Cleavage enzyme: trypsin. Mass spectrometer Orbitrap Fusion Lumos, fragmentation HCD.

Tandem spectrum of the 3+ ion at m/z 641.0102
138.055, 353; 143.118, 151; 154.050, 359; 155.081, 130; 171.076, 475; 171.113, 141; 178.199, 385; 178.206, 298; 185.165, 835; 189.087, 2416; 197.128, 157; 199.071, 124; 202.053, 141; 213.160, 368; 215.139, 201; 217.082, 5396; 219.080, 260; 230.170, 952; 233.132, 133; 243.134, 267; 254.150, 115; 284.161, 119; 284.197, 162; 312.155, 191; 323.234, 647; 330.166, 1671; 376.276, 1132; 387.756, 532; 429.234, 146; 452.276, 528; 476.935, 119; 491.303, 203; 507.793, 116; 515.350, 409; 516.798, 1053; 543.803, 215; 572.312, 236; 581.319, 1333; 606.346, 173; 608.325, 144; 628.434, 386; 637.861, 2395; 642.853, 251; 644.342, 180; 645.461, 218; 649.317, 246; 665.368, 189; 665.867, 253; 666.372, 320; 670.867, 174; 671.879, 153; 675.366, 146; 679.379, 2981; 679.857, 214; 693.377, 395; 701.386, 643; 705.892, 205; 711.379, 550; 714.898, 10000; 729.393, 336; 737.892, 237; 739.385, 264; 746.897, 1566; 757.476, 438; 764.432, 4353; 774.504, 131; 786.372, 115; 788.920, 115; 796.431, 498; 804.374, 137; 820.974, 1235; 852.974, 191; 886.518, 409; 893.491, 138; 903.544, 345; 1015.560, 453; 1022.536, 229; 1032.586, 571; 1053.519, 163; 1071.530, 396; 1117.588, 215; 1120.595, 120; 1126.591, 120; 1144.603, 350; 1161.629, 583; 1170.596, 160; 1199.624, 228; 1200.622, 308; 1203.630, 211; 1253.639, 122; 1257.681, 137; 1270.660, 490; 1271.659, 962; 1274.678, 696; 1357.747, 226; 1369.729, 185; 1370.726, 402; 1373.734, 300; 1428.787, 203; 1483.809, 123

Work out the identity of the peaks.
[(143.118, "int(VA-28)"), (171.113, "int(VA)"), (185.165, "int(LV-28)"), (189.087, "a2"), (199.071, "b2-18"), (213.160, "int(LV)"), (215.139, "int(EL-28)"), (217.082, "b2"), (219.080, "int(AM[Oxidation])"), (230.170, "cleaved tag"), (243.134, "int(EL)"), (284.197, "int(LVA)"), (312.155, "b3-18"), (323.234, "y3^2"), (330.166, "b3"), (376.276, "y1"), (387.756, "y4^2"), (429.234, "b4"), (452.276, "y5^2"), (507.793, "y6-18^2"), (515.350, "y2-17"), (516.798, "y6^2"), (572.312, "y7-18^2"), (581.319, "y7^2"), (628.434, "y3-17"), (637.861, "y8^2"), (645.461, "y3"), (679.379, "y9-64^2"), (711.379, "y9^2"), (714.898, "y10-64^2"), (737.892, "y10-18^2"), (746.897, "y10^2"), (757.476, "y4-17"), (764.432, "y11-64^2"), (774.504, "y4"), (796.431, "y11^2"), (820.974, "y12-64^2"), (852.974, "y12^2"), (886.518, "y5-17"), (903.544, "y5"), (1015.560, "y6-17"), (1032.586, "y6"), (1144.603, "y7-17"), (1161.629, "y7"), (1257.681, "y8-17"), (1357.747, "y9-64"), (1428.787, "y10-64")]

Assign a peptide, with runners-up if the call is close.
SELVAM[Oxidation]LEEEELRK[TMT6plex] - secure, 99%

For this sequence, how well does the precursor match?
Since the calculated m/z is 641.0098, the error works out to +0.6 ppm.

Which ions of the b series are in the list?
b2, b3 and b4.

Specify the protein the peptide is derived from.
ADP-ribosylation factor-like protein 1 (Arl1, P61211), residues 105 to 118.